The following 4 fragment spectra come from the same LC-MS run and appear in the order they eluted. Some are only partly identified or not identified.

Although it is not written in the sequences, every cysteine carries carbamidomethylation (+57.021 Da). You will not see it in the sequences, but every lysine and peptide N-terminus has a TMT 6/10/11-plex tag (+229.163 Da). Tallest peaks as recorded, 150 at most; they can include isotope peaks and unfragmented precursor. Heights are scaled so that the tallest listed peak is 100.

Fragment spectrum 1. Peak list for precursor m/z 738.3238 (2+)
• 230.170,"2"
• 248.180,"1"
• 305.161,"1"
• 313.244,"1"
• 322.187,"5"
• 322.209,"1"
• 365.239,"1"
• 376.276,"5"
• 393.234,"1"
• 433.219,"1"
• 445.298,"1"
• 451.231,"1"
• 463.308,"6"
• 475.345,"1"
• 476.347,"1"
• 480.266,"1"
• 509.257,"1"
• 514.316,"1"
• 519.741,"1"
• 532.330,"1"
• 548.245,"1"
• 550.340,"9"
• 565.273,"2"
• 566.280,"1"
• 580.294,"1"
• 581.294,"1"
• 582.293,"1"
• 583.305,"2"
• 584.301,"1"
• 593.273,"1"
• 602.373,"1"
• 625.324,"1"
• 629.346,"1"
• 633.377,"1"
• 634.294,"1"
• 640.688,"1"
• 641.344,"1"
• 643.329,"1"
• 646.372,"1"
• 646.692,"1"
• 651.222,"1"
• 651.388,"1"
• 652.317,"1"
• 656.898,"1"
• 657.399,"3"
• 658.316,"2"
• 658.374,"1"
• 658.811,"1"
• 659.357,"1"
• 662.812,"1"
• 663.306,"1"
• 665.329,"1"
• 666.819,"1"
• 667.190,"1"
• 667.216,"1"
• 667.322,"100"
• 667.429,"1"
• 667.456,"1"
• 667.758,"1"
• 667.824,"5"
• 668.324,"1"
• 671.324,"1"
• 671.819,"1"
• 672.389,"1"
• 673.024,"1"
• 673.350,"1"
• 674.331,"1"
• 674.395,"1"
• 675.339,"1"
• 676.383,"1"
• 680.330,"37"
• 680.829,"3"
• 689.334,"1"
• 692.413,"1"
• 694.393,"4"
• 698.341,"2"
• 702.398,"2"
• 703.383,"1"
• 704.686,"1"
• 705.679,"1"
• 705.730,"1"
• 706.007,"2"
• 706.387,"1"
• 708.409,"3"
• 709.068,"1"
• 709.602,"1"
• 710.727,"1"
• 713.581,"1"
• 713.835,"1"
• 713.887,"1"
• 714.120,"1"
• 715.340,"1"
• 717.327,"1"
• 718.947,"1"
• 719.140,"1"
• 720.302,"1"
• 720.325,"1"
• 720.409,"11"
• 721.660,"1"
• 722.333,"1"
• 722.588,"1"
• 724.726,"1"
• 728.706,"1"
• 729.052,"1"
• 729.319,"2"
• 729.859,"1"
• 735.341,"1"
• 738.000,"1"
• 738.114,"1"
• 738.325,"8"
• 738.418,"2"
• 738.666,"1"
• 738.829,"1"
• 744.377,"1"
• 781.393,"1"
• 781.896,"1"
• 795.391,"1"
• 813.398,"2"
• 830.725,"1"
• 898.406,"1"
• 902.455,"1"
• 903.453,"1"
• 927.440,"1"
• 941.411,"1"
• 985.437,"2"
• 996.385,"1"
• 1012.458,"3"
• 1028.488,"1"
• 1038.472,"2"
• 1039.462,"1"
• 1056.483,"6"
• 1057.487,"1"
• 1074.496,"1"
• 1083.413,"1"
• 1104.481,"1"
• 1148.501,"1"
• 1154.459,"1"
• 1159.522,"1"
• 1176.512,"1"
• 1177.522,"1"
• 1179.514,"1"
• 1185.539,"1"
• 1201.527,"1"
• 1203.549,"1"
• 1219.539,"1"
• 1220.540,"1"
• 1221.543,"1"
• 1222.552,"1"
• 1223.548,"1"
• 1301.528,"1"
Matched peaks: 230.170 is cleaved tag; 305.161 is y2-NH3; 322.187 is y2; 365.239 is a1; 393.234 is b1; 433.219 is y3-H2O; 451.231 is y3; 480.266 is b2; 548.245 is y4-NH3; 565.273 is y4; 566.280 is y4 isotope; 625.324 is b3-H2O; 634.294 is y5-H2O; 643.329 is b3; 689.334 is parent-H3PO4^2; 729.319 is parent-H2O^2; 735.341 is y6-H3PO4; 738.325 is parent^2; 738.829 is parent^2 isotope; 813.398 is b5-H3PO4; 898.406 is y7-H3PO4; 927.440 is b6-H3PO4; 985.437 is y8-H3PO4; 996.385 is y7; 1056.483 is b7-H3PO4; 1057.487 is b7-H3PO4 isotope; 1083.413 is y8; 1154.459 is b7; 1203.549 is b8-H3PO4; 1301.528 is b8
Match: YSYT(+79.97)SNEFR (0.55); else YSYTS(+79.97)NEFR (0.30)
The peaks do not settle the modification site.
Species: Plasmodium falciparum; Observed mass: 1474.633 Da

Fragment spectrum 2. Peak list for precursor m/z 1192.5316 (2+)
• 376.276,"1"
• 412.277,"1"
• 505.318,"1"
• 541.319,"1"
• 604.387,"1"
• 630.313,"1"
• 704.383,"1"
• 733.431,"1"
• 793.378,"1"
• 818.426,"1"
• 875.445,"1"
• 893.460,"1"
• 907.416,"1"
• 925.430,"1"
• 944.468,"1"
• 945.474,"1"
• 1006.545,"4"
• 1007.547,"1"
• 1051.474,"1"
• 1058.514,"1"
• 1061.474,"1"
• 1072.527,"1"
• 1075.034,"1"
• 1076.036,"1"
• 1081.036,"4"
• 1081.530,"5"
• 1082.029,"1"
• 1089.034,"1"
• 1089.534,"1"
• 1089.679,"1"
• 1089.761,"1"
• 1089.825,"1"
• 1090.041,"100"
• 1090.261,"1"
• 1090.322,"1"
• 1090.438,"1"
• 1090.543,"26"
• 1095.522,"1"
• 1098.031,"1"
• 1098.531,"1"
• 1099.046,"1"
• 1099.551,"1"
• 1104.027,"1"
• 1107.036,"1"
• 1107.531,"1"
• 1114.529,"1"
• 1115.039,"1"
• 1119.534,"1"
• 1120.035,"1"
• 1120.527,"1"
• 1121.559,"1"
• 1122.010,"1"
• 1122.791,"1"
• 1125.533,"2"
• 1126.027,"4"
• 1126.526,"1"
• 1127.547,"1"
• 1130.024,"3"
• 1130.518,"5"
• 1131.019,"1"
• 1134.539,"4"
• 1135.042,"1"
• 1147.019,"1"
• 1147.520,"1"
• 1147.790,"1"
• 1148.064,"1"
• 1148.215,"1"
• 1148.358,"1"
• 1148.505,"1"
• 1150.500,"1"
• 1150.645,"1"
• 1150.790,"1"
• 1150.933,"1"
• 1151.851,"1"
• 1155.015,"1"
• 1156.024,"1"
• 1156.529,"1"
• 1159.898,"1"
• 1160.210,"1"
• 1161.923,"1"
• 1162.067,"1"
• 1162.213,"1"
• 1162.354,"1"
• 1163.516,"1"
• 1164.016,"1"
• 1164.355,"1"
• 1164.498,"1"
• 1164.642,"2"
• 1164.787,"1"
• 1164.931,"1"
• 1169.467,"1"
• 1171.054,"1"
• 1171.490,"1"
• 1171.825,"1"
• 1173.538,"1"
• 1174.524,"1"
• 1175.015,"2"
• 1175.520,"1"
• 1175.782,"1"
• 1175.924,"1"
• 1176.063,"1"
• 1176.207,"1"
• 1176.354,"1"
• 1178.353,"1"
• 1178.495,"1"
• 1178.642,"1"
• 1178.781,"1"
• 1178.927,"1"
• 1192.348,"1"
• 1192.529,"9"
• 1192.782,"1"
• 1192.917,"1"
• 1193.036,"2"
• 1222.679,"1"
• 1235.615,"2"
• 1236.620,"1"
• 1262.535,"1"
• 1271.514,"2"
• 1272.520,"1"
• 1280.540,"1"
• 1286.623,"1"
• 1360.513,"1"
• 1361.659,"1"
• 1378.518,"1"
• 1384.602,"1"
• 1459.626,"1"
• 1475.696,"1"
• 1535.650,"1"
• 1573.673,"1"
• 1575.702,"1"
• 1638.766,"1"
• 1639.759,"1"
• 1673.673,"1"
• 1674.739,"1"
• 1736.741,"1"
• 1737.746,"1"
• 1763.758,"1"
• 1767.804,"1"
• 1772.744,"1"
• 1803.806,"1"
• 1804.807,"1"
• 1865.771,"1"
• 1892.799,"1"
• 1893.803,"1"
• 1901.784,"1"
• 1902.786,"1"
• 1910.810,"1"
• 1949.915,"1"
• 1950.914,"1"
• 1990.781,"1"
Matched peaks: 376.276 is y1; 505.318 is y2; 1121.559 is b8; 1192.529 is parent^2; 1193.036 is parent^2 isotope; 1271.514 is b9-NH3; 1272.520 is b9-NH3 isotope; 1280.540 is y9-H3PO4; 1360.513 is y9-H2O; 1378.518 is y9; 1910.810 is b15-H3PO4; 1990.781 is b15-H2O
Match: IFGNVMDDS(+79.97)DNNM(+15.99)TEK (0.30); else IFGNVM(+15.99)DDSDNNMT(+79.97)EK (0.20); else IFGNVMDDSDNNM(+15.99)T(+79.97)EK (0.10)
The peaks do not settle the modification site.
Observed mass: 2383.049 Da

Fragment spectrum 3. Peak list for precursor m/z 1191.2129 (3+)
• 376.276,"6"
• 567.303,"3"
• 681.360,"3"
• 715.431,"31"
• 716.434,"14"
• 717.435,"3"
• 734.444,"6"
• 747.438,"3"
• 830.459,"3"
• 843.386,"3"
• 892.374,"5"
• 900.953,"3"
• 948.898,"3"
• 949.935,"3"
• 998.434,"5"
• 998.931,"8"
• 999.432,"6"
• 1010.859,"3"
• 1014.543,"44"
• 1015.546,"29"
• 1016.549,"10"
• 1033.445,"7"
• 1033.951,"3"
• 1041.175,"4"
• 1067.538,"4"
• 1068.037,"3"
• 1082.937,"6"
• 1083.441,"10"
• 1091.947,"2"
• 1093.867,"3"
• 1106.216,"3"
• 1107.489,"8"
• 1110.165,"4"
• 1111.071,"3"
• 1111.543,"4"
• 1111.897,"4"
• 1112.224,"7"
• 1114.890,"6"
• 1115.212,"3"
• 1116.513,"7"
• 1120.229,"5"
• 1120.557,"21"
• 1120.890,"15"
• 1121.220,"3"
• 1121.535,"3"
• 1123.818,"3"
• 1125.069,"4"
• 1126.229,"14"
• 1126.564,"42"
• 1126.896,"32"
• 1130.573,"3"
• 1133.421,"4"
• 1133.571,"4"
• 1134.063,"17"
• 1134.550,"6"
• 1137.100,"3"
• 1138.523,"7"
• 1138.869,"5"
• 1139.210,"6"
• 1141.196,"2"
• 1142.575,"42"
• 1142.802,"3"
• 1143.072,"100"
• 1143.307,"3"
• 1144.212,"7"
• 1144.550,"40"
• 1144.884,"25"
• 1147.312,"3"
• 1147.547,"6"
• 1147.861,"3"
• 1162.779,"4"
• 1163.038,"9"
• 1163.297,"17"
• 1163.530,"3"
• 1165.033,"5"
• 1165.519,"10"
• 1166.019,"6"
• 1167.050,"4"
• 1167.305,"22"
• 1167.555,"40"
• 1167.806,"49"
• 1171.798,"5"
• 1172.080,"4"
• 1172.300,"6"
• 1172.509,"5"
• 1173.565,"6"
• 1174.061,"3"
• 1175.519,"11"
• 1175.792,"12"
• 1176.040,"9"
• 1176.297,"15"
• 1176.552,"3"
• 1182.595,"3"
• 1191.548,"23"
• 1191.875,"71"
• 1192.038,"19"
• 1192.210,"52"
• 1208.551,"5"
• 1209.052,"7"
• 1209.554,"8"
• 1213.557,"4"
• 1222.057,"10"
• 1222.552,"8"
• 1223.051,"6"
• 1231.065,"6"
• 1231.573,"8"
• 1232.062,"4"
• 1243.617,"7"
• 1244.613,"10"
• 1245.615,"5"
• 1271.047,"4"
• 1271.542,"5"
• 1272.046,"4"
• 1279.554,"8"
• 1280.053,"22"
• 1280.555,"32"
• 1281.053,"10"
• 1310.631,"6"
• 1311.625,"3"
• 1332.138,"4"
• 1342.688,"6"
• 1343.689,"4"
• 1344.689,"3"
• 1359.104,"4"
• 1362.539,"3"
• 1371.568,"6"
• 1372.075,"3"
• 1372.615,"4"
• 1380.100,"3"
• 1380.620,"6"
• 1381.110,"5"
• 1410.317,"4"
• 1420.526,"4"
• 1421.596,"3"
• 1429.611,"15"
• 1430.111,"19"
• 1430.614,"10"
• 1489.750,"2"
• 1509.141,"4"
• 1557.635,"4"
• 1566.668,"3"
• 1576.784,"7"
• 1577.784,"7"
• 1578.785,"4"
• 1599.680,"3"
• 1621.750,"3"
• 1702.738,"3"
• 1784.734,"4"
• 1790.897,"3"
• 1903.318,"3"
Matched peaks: 376.276 is y1; 715.431 is y4; 716.434 is y4 isotope; 717.435 is y4 2nd isotope; 830.459 is y5; 948.898 is b11^2; 998.434 is b12^2; 998.931 is b12^2 isotope; 999.432 is b12^2 2nd isotope; 1014.543 is y7; 1015.546 is y7 isotope; 1016.549 is y7 2nd isotope; 1033.445 is b13-NH3^2; 1033.951 is b13-NH3^2 isotope; 1243.617 is y9; 1244.613 is y9 isotope; 1245.615 is y9 2nd isotope; 1271.047 is b17-NH3^2; 1271.542 is b17-NH3^2 isotope; 1272.046 is b17-NH3^2 2nd isotope; 1279.554 is b17^2; 1280.053 is b17^2 isotope; 1280.555 is b17^2 2nd isotope; 1281.053 is b17^2 3rd isotope; 1342.688 is y10; 1343.689 is y10 isotope; 1344.689 is y10 2nd isotope; 1489.750 is y11; 1576.784 is y12; 1577.784 is y12 isotope; 1578.785 is y12 2nd isotope
Match: CTS(+79.97)S(+79.97)KENIEDNVSFVNDPSDPNQK (0.40); else CT(+79.97)S(+79.97)SKENIEDNVSFVNDPSDPNQK (0.25); else CT(+79.97)SS(+79.97)KENIEDNVSFVNDPSDPNQK (0.25)
The peaks do not settle the modification site.
Species: Plasmodium falciparum; Observed mass: 3570.617 Da

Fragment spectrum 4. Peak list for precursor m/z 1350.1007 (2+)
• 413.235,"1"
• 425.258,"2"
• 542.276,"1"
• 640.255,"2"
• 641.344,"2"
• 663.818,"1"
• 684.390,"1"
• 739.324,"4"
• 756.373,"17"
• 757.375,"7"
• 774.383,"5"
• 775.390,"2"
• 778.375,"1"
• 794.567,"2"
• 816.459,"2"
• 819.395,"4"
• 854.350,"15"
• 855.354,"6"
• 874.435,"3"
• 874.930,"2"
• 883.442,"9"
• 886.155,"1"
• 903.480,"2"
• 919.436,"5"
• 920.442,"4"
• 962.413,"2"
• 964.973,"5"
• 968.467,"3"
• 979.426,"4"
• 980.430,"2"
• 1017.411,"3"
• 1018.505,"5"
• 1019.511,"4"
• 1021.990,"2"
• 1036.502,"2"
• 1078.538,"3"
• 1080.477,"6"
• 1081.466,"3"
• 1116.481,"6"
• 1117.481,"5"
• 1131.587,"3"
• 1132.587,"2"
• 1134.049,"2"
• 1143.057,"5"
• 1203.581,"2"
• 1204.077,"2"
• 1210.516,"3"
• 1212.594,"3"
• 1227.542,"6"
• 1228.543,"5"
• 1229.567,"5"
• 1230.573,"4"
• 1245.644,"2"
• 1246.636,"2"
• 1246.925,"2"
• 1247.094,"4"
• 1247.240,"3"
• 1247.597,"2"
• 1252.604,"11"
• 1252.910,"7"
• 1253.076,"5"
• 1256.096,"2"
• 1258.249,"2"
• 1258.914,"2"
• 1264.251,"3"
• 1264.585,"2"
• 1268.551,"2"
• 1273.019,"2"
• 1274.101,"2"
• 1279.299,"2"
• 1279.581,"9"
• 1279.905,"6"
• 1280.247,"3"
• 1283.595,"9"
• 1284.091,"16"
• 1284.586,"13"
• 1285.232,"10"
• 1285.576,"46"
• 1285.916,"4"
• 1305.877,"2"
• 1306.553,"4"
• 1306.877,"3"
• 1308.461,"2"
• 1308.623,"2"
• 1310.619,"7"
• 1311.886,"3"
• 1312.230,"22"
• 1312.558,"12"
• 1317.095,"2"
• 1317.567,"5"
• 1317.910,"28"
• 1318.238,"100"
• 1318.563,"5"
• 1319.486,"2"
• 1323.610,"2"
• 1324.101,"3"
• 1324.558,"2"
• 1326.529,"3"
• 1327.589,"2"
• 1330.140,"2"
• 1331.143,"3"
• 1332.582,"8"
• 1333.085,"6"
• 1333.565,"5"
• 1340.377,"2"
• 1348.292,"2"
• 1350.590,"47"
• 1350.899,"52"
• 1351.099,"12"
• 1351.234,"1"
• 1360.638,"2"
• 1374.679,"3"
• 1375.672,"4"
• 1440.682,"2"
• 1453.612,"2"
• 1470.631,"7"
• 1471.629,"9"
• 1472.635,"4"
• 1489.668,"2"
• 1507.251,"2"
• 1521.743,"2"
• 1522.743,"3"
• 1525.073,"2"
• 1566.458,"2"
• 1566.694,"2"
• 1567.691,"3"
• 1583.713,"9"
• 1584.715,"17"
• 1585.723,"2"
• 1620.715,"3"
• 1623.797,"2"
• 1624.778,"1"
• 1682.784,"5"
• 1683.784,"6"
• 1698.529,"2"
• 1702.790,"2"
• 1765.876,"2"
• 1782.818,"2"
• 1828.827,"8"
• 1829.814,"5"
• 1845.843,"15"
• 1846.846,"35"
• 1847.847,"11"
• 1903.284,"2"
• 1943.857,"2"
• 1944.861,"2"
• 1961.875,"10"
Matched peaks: 413.235 is b2-H3PO4; 542.276 is b3-H3PO4; 640.255 is b3; 641.344 is b4-H3PO4; 739.324 is b4; 756.373 is b5-H3PO4; 757.375 is b5-H3PO4 isotope; 819.395 is y7; 854.350 is b5; 855.354 is b5 isotope; 919.436 is b6-H3PO4; 920.442 is b6-H3PO4 isotope; 979.426 is y8; 980.430 is y8 isotope; 1017.411 is b6; 1018.505 is b7-H3PO4; 1019.511 is b7-H3PO4 isotope; 1080.477 is y9; 1116.481 is b7; 1117.481 is b7 isotope; 1131.587 is b8-H3PO4; 1132.587 is b8-H3PO4 isotope; 1210.516 is y10-NH3; 1227.542 is y10; 1228.543 is y10 isotope; 1229.567 is b8; 1230.573 is b8 isotope; 1374.679 is b10-H3PO4; 1375.672 is b10-H3PO4 isotope; 1453.612 is y12-NH3; 1470.631 is y12; 1471.629 is y12 isotope; 1472.635 is y12 2nd isotope; 1521.743 is b11-H3PO4; 1522.743 is b11-H3PO4 isotope; 1566.694 is y13-NH3; 1567.691 is y13-NH3 isotope; 1583.713 is y13; 1682.784 is y14; 1683.784 is y14 isotope; 1782.818 is b13-H3PO4; 1828.827 is y15-NH3; 1845.843 is y15; 1943.857 is y16-NH3; 1944.861 is y16-NH3 isotope
Match: S(+79.97)NEVDYVLNEFTCSTNNDIR (0.99)
Calculated mass: 2698.1785 Da; Intensity explained: 24%; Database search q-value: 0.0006; Species: Plasmodium falciparum; Observed mass: 2698.187 Da; Order taken from the database: S1-E3, N9-E10, S14-R20

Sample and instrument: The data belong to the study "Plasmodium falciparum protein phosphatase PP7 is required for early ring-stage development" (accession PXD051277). Species sampled: Plasmodium falciparum 3D7. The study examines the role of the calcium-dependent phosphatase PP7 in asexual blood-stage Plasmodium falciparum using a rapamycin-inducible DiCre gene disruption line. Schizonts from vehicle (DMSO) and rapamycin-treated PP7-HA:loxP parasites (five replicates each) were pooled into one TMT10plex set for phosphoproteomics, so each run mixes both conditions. Recorded for this sample: strain: 3D7 DiCre PP7-HA:loxP; material: schizonts (saponin-lysed parasite pellet); medium: RPMI 1640 with Albumax II in human erythrocytes; extract: SMOAC phosphopeptide enrichment, basic reversed-phase fractionation; tmt channels: vehicle (DMSO) vs rapamycin-induced PP7 disruption, 5 each; fraction: fraction 4. Digest: trypsin. The mass spectrometer used was Orbitrap Eclipse, with CID as the fragmentation method.